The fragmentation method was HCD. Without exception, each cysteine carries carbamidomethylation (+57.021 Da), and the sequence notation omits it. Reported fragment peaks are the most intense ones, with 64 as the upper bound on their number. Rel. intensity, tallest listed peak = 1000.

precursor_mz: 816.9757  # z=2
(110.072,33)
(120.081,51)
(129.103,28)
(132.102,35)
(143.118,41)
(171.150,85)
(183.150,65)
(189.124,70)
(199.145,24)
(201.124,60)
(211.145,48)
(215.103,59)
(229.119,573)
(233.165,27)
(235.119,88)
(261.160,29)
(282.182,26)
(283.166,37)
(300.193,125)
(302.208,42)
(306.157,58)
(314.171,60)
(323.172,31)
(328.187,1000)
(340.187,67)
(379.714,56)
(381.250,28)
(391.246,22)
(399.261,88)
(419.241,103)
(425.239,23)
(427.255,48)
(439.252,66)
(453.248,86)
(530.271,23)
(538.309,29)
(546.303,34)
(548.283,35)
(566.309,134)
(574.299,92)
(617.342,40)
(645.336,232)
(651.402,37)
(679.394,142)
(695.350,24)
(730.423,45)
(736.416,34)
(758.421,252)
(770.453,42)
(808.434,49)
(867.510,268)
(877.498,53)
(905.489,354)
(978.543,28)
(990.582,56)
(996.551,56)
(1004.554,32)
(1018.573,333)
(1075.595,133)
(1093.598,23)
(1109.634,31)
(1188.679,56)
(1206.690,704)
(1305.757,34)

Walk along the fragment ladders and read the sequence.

The precursor, m/z 816.9757 with charge state 2+, has neutral mass 1631.937 Da.

For the y series, read from the C-terminus and start from water plus a proton (19.018):
y1 132.102: +113.084 = L/I
y2 189.124: +57.022 = G
y3 302.208: +113.084 = L/I
y? 770.453: +468.245 = an unresolved gap
y? 867.510: +97.057 = P
y? 996.551: +129.041 = E
y? 1109.634: +113.083 = L/I
y? 1206.690: +97.056 = P
y? 1305.757: +99.067 = V
Subtracting the last y ion from MH+: 327.19 = an unresolved gap

Start at 1.007 (a proton) and follow the b series from the N-terminus:
b2 229.119: +228.112 = possibly D + L/I, or E + V, or M + P (order not shown)
b3 328.187: +99.068 = V
b4 427.255: +99.068 = V

That gives {228.112}VVPLEP{468.245}LGL; these steps do not settle the rest. Each L may be isoleucine.

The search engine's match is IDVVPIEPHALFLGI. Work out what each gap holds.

228.112 = ID (calculated 228.111)
468.245 = HALF (calculated 468.249)
The peptide's calculated mass is 1631.929 Da.

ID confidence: 99%
Ion assignments:
ion	m/z
b3	328.187
y11	1206.690
b2	229.119
y8	867.510
int PIEPHA	645.336
int PHALFL	679.394
int PHALF	566.309
a3	300.193
int PHAL	419.241
int PIEPH	574.299
int PH	235.119
a4	399.261
int VV-CO	171.150
y2	189.124
int PIE	340.187
int PI-CO	183.150
a2	201.124
int DVV	314.171
int DV	215.103
int PHA	306.157
y9	996.551
y11-H2O	1188.679
imm(F)	120.081
int PI	211.145
b4	427.255
y3	302.208
y7	770.453
y1	132.102
y12	1305.757
imm(H)	110.072
y10	1109.634
int LF	261.160
y9-H2O	978.543
int LF-CO	233.165
int VV	199.145